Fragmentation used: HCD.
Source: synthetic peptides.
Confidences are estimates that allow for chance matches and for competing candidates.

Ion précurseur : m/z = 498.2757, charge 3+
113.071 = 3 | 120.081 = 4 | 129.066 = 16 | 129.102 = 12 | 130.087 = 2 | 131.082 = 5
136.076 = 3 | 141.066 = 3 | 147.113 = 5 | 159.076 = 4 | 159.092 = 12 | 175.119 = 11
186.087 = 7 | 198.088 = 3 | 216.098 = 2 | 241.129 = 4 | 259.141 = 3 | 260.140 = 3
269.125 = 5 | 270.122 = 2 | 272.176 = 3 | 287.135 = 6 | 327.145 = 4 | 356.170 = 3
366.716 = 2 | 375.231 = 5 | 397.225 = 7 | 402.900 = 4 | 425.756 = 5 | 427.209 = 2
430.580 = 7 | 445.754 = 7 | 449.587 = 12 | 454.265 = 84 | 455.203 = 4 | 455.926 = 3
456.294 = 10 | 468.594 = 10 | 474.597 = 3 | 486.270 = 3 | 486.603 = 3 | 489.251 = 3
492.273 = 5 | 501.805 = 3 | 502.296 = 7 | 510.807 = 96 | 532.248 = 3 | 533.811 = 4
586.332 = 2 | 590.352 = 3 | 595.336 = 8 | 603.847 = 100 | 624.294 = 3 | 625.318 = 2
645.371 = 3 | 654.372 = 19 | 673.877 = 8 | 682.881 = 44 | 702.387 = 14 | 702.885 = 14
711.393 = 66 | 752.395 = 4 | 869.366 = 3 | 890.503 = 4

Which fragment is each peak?
129.066 (b2), 131.082 (int. GT-CO), 141.066 (int. GT-H2O), 159.076 (int. GT), 159.092 (immonium W), 175.119 (y1), 186.087 (b3), 198.088 (int. GGT-H2O), 216.098 (int. GGT), 259.141 (a4), 269.125 (b4-H2O), 287.135 (b4), 366.716 (y6-NH3++), 375.231 (y6++), 425.756 (y7++), 445.754 (y8-NH3++), 454.265 (y8++), 455.203 (b5-H2O), 456.294 (y4), 474.597 (y13+++), 492.273 (prec-H2O+++), 501.805 (y9-H2O++), 502.296 (y9-NH3++), 510.807 (y9++), 595.336 (y10-NH3++), 603.847 (y10++), 645.371 (y11-H2O++), 654.372 (y11++), 673.877 (y12-H2O++), 682.881 (y12++), 702.387 (y13-H2O++), 702.885 (y13-NH3++), 711.393 (y13++), 890.503 (y8-NH3)

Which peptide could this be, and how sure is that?
* AGGTWLGTHRPLAR - confident